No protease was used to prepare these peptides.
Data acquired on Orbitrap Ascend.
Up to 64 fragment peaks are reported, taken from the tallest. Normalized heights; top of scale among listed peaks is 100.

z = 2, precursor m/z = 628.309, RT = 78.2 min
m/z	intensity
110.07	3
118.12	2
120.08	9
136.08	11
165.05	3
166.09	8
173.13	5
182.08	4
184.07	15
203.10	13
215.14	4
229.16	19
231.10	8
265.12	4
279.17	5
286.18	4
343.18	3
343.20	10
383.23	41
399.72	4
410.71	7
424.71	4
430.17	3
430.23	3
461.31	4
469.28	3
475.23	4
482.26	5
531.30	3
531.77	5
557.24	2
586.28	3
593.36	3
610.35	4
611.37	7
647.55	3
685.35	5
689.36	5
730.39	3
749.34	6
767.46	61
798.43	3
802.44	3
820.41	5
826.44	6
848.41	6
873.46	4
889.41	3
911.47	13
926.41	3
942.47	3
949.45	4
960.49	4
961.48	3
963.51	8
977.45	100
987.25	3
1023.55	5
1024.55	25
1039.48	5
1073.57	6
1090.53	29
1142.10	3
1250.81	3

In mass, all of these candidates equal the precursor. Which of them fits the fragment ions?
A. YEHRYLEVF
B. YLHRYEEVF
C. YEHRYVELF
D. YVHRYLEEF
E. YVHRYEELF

Answer: C

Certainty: 99%
Ion assignments:
* 977.45 = b_7
* 1090.53 = b_8
* 136.08 = imm. Y
* 120.08 = imm. F
* 963.51 = y_7
* 166.09 = y_1
* 848.41 = b_6
* 826.44 = y_6
* 749.34 = b_5
* 482.26 = y_7++
* 820.41 = a_6
* 279.17 = y_2
* 424.71 = b_6++
* 265.12 = a_2
* 586.28 = b_4
* 110.07 = imm. H
* 430.17 = b_3